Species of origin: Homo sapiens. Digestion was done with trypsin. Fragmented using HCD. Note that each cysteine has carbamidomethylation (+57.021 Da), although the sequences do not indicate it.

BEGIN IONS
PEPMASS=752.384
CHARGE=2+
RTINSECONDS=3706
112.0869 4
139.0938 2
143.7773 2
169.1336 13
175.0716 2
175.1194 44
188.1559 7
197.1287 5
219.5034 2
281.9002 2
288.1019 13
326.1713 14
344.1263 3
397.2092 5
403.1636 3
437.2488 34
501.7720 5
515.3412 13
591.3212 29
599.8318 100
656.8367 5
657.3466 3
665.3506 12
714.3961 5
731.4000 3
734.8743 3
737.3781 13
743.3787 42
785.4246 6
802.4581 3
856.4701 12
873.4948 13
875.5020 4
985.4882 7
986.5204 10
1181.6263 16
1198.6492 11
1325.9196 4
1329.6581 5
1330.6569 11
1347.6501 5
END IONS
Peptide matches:
1. SSMPVEAASEALRR (0.99)
Modified residues: none
Molecular formula: C61H106N20O22S
Monoisotopic mass: 1502.7511 Da
Backbone bonds with an ion: 8 of 13
Source protein: Protocadherin-12 (PCDH12, Q9NPG4)
Residues: 1125-1138
Taxon: Homo sapiens
Observed mass: 1502.753 Da
Peaks accounted for: 175.1194 is y1 | 515.3412 is y4 | 802.4581 is y7 | 873.4948 is y8 | 437.2488 is y8++ | 501.7720 is y9++ | 1198.6492 is y11 | 599.8318 is y11++ | 665.3506 is y12++ | 175.0716 is b2 | 403.1636 is b4 | 1329.6581 is b13 | 714.3961 is y6-NH3 | 785.4246 is y7-NH3 | 856.4701 is y8-NH3 | 1181.6263 is y11-NH3 | 591.3212 is y11-NH3++ | 656.8367 is y12-NH3++ | 288.1019 is b3-H2O | 743.3787 is precursor-H2O++ | 169.1336 is int. PV-CO | 197.1287 is int. PV | 326.1713 is int. PVE | 397.2092 is int. PVEA | 112.0869 is immonium R-NH3